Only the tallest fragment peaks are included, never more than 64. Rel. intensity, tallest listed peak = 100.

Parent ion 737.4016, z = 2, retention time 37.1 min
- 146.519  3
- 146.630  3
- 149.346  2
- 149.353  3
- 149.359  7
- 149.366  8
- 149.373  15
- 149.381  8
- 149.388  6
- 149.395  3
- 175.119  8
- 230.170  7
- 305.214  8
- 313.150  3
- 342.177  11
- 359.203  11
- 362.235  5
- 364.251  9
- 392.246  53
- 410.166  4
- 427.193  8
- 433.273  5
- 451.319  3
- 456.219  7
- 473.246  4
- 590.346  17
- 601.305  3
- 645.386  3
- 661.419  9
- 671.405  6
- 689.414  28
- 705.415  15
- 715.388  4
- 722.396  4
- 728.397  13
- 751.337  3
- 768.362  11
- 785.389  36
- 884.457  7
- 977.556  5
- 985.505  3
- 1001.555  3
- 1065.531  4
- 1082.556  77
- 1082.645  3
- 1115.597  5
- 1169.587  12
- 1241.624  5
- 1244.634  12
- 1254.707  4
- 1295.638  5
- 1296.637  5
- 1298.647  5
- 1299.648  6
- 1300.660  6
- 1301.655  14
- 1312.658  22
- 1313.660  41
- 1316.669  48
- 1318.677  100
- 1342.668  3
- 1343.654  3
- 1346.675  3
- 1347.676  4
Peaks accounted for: [(175.119, "y1"), (305.214, "tag ion"), (313.150, "int. PSQ"), (342.177, "y3-NH3"), (359.203, "y3"), (364.251, "a1"), (392.246, "b1"), (427.193, "int. PSQN"), (456.219, "y4-NH3"), (473.246, "y4"), (590.346, "b3"), (601.305, "y5"), (661.419, "a4"), (671.405, "b4-H2O"), (689.414, "b4"), (728.397, "parent-H2O²⁺"), (768.362, "y7-NH3"), (785.389, "y7"), (884.457, "y8"), (985.505, "y9"), (1001.555, "b7"), (1065.531, "y10-NH3"), (1082.556, "y10"), (1115.597, "b8")]
Best hit: [TMTpro]-SPTVPSQNPSR 0.99
Mods: a TMTpro tag on the N-terminus; Calculated mass: 1472.7908 Da; Precursor mass error: -1.5 ppm; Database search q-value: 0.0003; Protein match: Histone-lysine N-methyltransferase 2A (KMT2A, Q03164); Location: 2938-2948; Protein's organism: Homo sapiens; Order not shown by the fragments: P5-S6, P9-S10

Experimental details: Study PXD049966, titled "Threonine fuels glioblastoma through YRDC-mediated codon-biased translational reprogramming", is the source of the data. Biological source: Homo sapiens. Recorded for this sample: strain: GSC456; material: glioblastoma stem cells; health: glioblastoma; fraction: 04. enzyme=trypsin. Instrument = Orbitrap Fusion Lumos; fragmentation = HCD.